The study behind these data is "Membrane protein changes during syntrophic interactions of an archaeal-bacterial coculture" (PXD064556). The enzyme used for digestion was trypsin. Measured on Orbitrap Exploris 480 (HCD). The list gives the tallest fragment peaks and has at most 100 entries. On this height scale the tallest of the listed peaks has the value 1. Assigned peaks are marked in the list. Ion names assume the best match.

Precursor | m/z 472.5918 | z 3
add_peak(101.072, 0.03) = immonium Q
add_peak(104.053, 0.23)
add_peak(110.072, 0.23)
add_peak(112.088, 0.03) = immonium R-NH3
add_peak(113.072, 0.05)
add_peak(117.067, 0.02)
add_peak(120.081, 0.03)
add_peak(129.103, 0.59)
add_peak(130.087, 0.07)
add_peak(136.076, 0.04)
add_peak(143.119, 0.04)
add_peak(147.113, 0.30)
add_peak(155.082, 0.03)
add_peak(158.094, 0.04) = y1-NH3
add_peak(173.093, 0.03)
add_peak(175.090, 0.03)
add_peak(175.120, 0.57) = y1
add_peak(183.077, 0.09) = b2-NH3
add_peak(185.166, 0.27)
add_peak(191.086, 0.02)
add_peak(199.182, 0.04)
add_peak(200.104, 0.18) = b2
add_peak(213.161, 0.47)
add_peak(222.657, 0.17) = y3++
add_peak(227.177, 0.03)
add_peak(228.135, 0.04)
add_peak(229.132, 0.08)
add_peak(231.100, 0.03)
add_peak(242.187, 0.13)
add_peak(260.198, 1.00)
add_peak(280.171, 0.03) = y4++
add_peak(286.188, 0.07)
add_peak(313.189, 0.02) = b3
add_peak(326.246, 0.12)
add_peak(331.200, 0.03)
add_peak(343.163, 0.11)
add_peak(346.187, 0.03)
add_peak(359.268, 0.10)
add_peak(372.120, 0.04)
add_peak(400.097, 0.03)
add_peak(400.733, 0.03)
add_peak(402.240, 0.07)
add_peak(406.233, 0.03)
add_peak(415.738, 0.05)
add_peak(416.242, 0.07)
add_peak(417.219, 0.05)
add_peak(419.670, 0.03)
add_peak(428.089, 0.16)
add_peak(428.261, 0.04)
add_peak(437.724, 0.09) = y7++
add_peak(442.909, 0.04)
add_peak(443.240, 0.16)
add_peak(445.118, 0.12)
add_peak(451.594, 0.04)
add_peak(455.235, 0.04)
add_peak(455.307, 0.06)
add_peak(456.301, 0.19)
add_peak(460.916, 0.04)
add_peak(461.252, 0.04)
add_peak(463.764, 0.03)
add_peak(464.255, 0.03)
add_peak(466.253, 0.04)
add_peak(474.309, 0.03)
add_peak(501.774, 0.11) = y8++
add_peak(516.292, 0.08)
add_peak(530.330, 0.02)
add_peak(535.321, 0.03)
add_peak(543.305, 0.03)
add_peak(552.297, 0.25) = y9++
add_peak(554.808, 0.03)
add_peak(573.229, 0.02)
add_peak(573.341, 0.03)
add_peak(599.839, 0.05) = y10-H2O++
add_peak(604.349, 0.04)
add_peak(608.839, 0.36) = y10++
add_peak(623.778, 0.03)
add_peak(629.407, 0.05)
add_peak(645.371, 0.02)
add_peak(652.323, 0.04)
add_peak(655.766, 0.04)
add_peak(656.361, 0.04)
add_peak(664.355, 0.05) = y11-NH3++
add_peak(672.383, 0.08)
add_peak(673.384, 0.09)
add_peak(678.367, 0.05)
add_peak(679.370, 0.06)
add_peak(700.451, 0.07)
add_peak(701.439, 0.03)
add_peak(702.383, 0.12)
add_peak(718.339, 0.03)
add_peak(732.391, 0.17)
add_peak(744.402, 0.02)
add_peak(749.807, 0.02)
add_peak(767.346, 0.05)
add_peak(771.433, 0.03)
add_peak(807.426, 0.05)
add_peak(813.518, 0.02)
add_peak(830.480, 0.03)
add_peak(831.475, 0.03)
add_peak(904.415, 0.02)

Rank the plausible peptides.
AQLTKAEDDLRR (confidence 90%)
Further peaks fit a co-eluting peptide: ATVGVVAGGGR/2 at m/z 472.27, with 173.093 b2, 346.187 y4, 417.219 y5, 516.292 y6, 672.383 y8